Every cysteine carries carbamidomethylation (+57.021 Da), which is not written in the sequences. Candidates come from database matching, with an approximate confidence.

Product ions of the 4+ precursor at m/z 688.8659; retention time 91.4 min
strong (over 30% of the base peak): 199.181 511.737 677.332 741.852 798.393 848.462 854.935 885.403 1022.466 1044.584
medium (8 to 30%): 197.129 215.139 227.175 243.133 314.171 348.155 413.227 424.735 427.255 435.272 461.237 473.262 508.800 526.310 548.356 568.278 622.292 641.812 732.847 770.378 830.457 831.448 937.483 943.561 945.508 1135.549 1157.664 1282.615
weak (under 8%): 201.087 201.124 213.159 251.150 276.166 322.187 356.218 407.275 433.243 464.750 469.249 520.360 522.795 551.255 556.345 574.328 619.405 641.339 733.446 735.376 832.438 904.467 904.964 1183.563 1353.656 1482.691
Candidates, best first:
- LLAHIANDPVLIEAFLHDEDIHTR: 0.99
Mods: none
Formula: C124H194N34O37
Bonds covered: 18 of 23
Source protein: DNA polymerase I (polA, Q1D7R1)
Residues: 693-716
Taxon: Myxococcus xanthus
Observed mass: 2751.434 Da
Identified fragments:
276.166 → y2
413.227 → y3
526.310 → y4
641.339 → y5
770.378 → y6
885.403 → y7
1022.466 → y8
511.737 → y8^2+
1135.549 → y9
568.278 → y9^2+
1282.615 → y10
641.812 → y10^2+
1353.656 → y11
677.332 → y11^2+
1482.691 → y12
741.852 → y12^2+
798.393 → y13^2+
854.935 → y14^2+
904.467 → y15^2+
227.175 → b2
435.272 → b4
548.356 → b5
848.462 → b8
424.735 → b8^2+
945.508 → b9
473.262 → b9^2+
1044.584 → b10
522.795 → b10^2+
1157.664 → b11
732.847 → y12-H2O^2+
830.457 → b8-H2O
464.750 → b9-NH3^2+
199.181 → a2
407.275 → a4
520.360 → a5
197.129 → int(PV)
201.087 → int(EA)
213.159 → int(VL)
215.139 → int(IE-CO)
243.133 → int(IE)
251.150 → int(HI)
314.171 → int(IEA)
322.187 → int(LAH)
348.155 → int(EAF)
356.218 → int(LIE)
427.255 → int(LIEA)
461.237 → int(IEAF)
904.964 → y15^2+ M+1

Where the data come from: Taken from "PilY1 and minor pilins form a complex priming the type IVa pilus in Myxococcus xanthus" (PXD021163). Organism: Myxococcus xanthus DK 1622. Experimental condition: strain: DK1622 derivative. The peptides come from proteins digested with trypsin. The instrument was Q Exactive.